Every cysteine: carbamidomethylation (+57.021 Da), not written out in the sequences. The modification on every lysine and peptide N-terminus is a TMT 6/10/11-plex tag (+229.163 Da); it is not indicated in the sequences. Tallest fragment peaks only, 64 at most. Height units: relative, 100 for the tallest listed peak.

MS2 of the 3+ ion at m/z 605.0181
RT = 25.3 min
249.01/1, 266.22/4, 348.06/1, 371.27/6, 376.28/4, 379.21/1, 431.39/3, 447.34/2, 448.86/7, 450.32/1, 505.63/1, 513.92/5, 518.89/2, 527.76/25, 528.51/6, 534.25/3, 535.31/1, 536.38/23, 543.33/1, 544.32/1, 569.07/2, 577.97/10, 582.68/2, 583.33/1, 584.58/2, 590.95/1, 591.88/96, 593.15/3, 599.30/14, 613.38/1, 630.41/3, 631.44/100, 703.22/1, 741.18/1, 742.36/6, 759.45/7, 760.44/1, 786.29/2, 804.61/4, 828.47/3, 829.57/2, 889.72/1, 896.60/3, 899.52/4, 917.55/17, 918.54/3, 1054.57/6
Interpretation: TVICTIHQPSAK
ID confidence: moderate
Other possibilities: SIICTIHQPSAK, very low
Observed mass: 1812.032 Da
Peak assignments, assuming the first:
376.28: y1
447.34: y2
534.25: y3
631.44: y4
759.45: y5
896.60: y6
448.86: y6^2+
917.55: b6
1054.57: b7
527.76: b7^2+
591.88: b8^2+
899.52: b6-18
599.30: prec-18^3+
760.44: y5 13C
918.54: b6 13C

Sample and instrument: Species in the dataset: Homo sapiens and Mus musculus. Experimental condition: material: sorted blood reticulocytes; method: TMT multiplexed, SPS-MS3 with FAIMS; fraction: BPRP fraction 01. For digestion, trypsin was used. Fragmentation | CID. Low-resolution MS/MS; allow 0.5 m/z on fragment masses.